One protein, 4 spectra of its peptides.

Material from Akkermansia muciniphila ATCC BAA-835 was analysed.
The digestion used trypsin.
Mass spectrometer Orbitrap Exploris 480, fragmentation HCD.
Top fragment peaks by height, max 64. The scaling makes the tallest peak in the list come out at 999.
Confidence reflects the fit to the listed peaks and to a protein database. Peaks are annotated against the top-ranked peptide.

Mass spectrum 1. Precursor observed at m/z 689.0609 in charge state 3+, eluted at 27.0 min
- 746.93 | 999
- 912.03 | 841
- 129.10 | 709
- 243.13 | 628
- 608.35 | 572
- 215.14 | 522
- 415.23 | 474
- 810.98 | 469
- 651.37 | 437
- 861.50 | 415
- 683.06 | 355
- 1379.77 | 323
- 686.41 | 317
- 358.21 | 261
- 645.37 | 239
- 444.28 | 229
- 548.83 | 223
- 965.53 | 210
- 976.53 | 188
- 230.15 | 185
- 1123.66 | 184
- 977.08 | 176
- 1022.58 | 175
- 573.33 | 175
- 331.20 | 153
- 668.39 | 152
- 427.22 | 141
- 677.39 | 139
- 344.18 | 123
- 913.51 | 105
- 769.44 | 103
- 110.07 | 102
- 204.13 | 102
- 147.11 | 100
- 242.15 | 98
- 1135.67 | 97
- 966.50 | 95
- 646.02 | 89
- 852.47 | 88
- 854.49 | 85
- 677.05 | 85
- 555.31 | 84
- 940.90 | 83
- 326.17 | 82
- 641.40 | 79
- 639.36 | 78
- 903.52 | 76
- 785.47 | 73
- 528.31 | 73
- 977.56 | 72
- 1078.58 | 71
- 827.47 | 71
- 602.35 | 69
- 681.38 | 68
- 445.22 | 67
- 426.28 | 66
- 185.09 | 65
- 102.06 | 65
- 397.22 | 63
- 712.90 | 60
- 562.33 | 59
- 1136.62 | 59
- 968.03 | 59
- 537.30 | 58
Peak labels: {"y1 +K": 147.11, "y2 +G": 204.13, "y4 +PG": 358.21, "y5 +G": 415.23, "y6 +I": 528.31, "y7 +L": 641.40, "y9 +GE": 827.47, "y11++ +RI": 548.83, "y14 +PAD": 1379.77, "y15++ +I": 746.93, "y16++ +K": 810.98, "y17++ +T": 861.50, "y18++ +T": 912.03, "y18+++": 608.35, "y19++ +E": 976.53, "y19+++": 651.37, "b2 +IE": 243.13, "b3 +T": 344.18, "b5 +TK": 573.33, "b6 +I": 686.41, "b8 +PA": 854.49, "b13++": 712.90, "b14++ +L": 769.44, "y1-H2O": 129.10, "y14-H2O++": 681.38, "y18-NH3++": 903.52, "y19-NH3++": 968.03, "b3-H2O": 326.17, "b4-H2O": 427.22, "b5-H2O": 555.31, "b6-H2O": 668.39, "b12-H2O++": 639.36, "a2": 215.14, "precursor-H2O+++": 683.06, "int(TK)": 230.15, "int(TTK)": 331.20, "int(TTKI)": 444.28, "imm. E": 102.06}
Proposed sequence: IETTKIPADRIGELIGPGGK
Chance of being right: 99%

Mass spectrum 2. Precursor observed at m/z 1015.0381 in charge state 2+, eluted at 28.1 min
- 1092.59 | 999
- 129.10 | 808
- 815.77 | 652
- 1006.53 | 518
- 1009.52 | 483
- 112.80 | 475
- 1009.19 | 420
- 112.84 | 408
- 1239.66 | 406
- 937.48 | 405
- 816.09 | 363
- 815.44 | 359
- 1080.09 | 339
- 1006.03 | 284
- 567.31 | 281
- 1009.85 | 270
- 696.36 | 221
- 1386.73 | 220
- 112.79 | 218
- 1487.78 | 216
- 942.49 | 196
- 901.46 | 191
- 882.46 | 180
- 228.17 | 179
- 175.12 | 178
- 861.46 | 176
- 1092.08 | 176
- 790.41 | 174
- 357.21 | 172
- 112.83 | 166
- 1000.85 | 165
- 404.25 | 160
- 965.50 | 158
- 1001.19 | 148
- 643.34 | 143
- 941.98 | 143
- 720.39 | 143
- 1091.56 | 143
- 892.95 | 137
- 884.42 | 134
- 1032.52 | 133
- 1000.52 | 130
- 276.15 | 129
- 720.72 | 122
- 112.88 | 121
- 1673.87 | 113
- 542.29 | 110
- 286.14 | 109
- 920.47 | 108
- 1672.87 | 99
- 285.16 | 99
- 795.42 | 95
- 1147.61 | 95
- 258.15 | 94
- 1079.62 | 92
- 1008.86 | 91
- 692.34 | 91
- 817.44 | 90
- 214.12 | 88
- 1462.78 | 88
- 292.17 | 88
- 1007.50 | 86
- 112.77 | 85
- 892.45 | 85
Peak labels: {"y2 +EK": 276.15, "y3 +K": 404.25, "y4 +Y": 567.31, "y5 +E": 696.36, "y6 +V": 795.42, "y7 +S": 882.46, "y9 +PL": 1092.59, "y10 +F": 1239.66, "y11 +F": 1386.73, "y12 +T": 1487.78, "y14 +GQ": 1672.87, "y15++ +E": 901.46, "y16++ +K": 965.50, "b2 +VK": 228.17, "b3 +E": 357.21, "b5 +GQ": 542.29, "b6 +T": 643.34, "b7 +F": 790.41, "b8 +F": 937.48, "b10 +PL": 1147.61, "b16++": 941.98, "y1-H2O": 129.10, "y2-H2O": 258.15, "y15-H2O++": 892.45, "y15-NH3++": 892.95, "precursor-H2O++": 1006.03, "precursor-NH3++": 1006.53, "int(YK)": 292.17, "b16++ iso1": 942.49, "y14 iso1": 1673.87}
Proposed sequence: VKEGQTFFPLSVEYKEK
Chance of being right: 99%

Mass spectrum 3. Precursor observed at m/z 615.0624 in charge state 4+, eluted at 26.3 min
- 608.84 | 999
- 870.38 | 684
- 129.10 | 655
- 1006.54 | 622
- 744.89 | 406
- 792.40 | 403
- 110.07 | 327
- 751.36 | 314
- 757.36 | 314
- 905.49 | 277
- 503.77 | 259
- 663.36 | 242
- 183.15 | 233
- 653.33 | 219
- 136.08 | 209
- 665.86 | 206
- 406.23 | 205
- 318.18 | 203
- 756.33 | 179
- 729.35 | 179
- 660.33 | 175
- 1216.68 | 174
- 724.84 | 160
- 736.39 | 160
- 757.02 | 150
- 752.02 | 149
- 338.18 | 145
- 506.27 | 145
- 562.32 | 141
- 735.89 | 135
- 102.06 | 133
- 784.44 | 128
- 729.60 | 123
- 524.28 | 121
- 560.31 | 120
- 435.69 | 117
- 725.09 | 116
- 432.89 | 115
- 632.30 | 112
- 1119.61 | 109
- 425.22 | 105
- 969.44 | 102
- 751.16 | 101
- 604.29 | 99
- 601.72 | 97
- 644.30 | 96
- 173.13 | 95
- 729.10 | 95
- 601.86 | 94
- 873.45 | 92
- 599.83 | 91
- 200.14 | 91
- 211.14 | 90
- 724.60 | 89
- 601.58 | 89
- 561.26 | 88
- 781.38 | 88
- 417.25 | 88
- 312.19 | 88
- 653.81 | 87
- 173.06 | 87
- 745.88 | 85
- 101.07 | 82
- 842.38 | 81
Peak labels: {"y5": 562.32, "y6 +T": 663.36, "y7 +E": 792.40, "y8 +I": 905.49, "y9 +T": 1006.54, "y9++": 503.77, "y10 +I": 1119.61, "y10++": 560.31, "y11 +P": 1216.68, "y11++": 608.84, "y11+++": 406.23, "y12++ +N": 665.86, "y14++ +GT": 744.89, "b3 +SIH": 338.18, "b4 +S": 425.22, "b5 +V": 524.28, "b6 +E": 653.33, "b7 +C": 756.33, "b8 +N": 870.38, "b8++": 435.69, "b9 +V": 969.44, "y11-H2O++": 599.83, "y14-H2O++": 735.89, "y14-NH3++": 736.39, "b5-H2O": 506.27, "a2": 173.13, "a8": 842.38, "int(PI-CO)": 183.15, "int(PI)": 211.14, "int(PIT)": 312.19, "imm. E": 102.06, "imm. H": 110.07}
Proposed sequence: SIHSVECNVGTNPITIETGKMAR
Chance of being right: 99%

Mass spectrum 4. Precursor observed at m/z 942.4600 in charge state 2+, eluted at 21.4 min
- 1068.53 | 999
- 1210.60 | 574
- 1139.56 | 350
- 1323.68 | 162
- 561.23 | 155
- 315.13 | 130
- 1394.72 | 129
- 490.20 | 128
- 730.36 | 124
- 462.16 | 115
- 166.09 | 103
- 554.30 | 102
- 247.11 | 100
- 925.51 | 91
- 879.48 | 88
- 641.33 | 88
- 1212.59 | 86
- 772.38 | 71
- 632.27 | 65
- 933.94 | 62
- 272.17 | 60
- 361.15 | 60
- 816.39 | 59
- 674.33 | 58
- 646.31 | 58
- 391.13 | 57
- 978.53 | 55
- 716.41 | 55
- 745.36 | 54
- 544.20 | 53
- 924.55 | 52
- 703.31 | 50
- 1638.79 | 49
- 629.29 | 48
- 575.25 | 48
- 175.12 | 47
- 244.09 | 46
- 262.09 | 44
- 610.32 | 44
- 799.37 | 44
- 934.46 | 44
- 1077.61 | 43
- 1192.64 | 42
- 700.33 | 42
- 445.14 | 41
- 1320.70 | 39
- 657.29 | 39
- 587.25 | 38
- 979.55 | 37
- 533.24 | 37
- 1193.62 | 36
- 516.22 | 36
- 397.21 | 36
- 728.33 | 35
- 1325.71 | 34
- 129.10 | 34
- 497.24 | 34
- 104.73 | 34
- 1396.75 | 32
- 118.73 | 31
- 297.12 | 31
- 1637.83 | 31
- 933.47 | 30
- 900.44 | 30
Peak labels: {"y1 +R": 175.12, "y2 +P": 272.17, "y5 +PNA": 554.30, "y6 +S": 641.33, "y7 +M": 772.38, "y8 +Q": 900.44, "y10 +PA": 1068.53, "y11 +A": 1139.56, "y12 +A": 1210.60, "y13 +I": 1323.68, "y14 +A": 1394.72, "b2 +VM[+15.9949]": 247.11, "b3 +N": 361.15, "b4 +E": 490.20, "b5 +A": 561.23, "b7 +IA": 745.36, "b8 +A": 816.39, "b5-CH4SO": 497.24, "b5-NH3": 544.20, "b6-CH4SO": 610.32, "b6-NH3": 657.29, "b7-NH3": 728.33, "b8-NH3": 799.37, "a5": 533.24, "precursor-NH3++": 933.94, "int(NE)": 244.09, "int(M[+15.9949]N)": 262.09, "int(NEA-H2O)": 297.12, "int(NEA)": 315.13, "int(M[+15.9949]NE)": 391.13}
Proposed sequence: VM[+15.9949]NEAIAAPAQMSPNAPR
Chance of being right: 99%

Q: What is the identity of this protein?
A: Polyribonucleotide nucleotidyltransferase (pnp, B2UNA9).

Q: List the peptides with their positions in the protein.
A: SIHSVECNVGTNPITIETGKMAR (2-24), VKEGQTFFPLSVEYKEK (49-65), VMNEAIAAPAQMSPNAPR (543-560), IETTKIPADRIGELIGPGGK (561-580).

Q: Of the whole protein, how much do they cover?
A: Sequence coverage: 78/714 residues, 11%.